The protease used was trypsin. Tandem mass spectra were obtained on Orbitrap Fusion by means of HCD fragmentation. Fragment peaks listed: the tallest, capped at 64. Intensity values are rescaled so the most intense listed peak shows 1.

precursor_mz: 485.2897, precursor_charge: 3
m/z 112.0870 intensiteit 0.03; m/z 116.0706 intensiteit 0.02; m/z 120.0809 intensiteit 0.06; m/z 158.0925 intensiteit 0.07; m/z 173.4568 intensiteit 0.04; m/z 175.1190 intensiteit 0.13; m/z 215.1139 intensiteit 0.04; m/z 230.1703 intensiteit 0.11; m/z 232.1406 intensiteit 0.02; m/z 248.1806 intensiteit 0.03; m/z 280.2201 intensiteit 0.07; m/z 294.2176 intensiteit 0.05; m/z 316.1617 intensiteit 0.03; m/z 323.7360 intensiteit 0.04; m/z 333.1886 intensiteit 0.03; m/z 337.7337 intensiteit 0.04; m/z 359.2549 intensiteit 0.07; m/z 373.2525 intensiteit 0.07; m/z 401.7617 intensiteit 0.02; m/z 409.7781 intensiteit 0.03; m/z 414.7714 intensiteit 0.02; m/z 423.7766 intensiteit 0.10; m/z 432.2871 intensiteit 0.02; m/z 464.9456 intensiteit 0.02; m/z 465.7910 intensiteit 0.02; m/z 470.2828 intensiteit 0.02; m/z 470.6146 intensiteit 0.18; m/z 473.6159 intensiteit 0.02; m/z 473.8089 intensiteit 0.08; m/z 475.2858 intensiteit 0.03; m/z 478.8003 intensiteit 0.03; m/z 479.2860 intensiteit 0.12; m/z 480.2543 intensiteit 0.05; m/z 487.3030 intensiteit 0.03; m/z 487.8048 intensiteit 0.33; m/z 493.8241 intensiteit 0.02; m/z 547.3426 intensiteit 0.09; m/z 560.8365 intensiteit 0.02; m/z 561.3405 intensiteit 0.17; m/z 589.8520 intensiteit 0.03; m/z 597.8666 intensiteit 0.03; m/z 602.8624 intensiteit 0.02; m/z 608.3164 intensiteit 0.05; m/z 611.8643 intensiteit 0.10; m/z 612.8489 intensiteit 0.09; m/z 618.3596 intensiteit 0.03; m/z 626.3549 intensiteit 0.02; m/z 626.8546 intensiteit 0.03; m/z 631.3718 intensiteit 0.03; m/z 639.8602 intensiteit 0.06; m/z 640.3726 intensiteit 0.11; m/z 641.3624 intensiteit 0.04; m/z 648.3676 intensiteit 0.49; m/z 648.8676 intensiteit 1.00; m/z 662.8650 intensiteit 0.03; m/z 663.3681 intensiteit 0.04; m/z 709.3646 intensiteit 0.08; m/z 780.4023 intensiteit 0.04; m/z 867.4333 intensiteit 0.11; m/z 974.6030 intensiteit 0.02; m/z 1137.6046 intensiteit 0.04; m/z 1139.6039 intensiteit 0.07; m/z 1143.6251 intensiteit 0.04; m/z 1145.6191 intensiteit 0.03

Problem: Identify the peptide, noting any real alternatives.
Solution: [TMT6plex]-K[TMT6plex]SATQFTGR 99%

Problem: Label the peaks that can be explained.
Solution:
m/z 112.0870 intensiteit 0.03 imm(R-NH3); m/z 116.0706 intensiteit 0.02 n/a; m/z 120.0809 intensiteit 0.06 imm(F); m/z 158.0925 intensiteit 0.07 y1-NH3; m/z 173.4568 intensiteit 0.04 n/a; m/z 175.1190 intensiteit 0.13 y1; m/z 215.1139 intensiteit 0.04 y2-NH3; m/z 230.1703 intensiteit 0.11 intact tag; m/z 232.1406 intensiteit 0.02 y2; m/z 248.1806 intensiteit 0.03 n/a; m/z 280.2201 intensiteit 0.07 n/a; m/z 294.2176 intensiteit 0.05 b1^2+; m/z 316.1617 intensiteit 0.03 y3-NH3; m/z 323.7360 intensiteit 0.04 n/a; m/z 333.1886 intensiteit 0.03 y3; m/z 337.7337 intensiteit 0.04 b2^2+; m/z 359.2549 intensiteit 0.07 n/a; m/z 373.2525 intensiteit 0.07 b3^2+; m/z 401.7617 intensiteit 0.02 n/a; m/z 409.7781 intensiteit 0.03 n/a; m/z 414.7714 intensiteit 0.02 b4-H2O^2+; m/z 423.7766 intensiteit 0.10 b4^2+; m/z 432.2871 intensiteit 0.02 n/a; m/z 464.9456 intensiteit 0.02 n/a; m/z 465.7910 intensiteit 0.02 n/a; m/z 470.2828 intensiteit 0.02 n/a; m/z 470.6146 intensiteit 0.18 n/a; m/z 473.6159 intensiteit 0.02 n/a; m/z 473.8089 intensiteit 0.08 n/a; m/z 475.2858 intensiteit 0.03 n/a; m/z 478.8003 intensiteit 0.03 b5-H2O^2+; m/z 479.2860 intensiteit 0.12 precursor-H2O^3+; m/z 480.2543 intensiteit 0.05 y4; m/z 487.3030 intensiteit 0.03 n/a; m/z 487.8048 intensiteit 0.33 b5^2+; m/z 493.8241 intensiteit 0.02 n/a; m/z 547.3426 intensiteit 0.09 n/a; m/z 560.8365 intensiteit 0.02 n/a; m/z 561.3405 intensiteit 0.17 b6^2+; m/z 589.8520 intensiteit 0.03 n/a; m/z 597.8666 intensiteit 0.03 n/a; m/z 602.8624 intensiteit 0.02 b7-H2O^2+; m/z 608.3164 intensiteit 0.05 y5; m/z 611.8643 intensiteit 0.10 b7^2+; m/z 612.8489 intensiteit 0.09 n/a; m/z 618.3596 intensiteit 0.03 n/a; m/z 626.3549 intensiteit 0.02 n/a; m/z 626.8546 intensiteit 0.03 n/a; m/z 631.3718 intensiteit 0.03 b8-H2O^2+; m/z 639.8602 intensiteit 0.06 n/a; m/z 640.3726 intensiteit 0.11 b8^2+; m/z 641.3624 intensiteit 0.04 n/a; m/z 648.3676 intensiteit 0.49 n/a; m/z 648.8676 intensiteit 1.00 n/a; m/z 662.8650 intensiteit 0.03 n/a; m/z 663.3681 intensiteit 0.04 n/a; m/z 709.3646 intensiteit 0.08 y6; m/z 780.4023 intensiteit 0.04 y7; m/z 867.4333 intensiteit 0.11 y8; m/z 974.6030 intensiteit 0.02 b5; m/z 1137.6046 intensiteit 0.04 n/a; m/z 1139.6039 intensiteit 0.07 n/a; m/z 1143.6251 intensiteit 0.04 n/a; m/z 1145.6191 intensiteit 0.03 n/a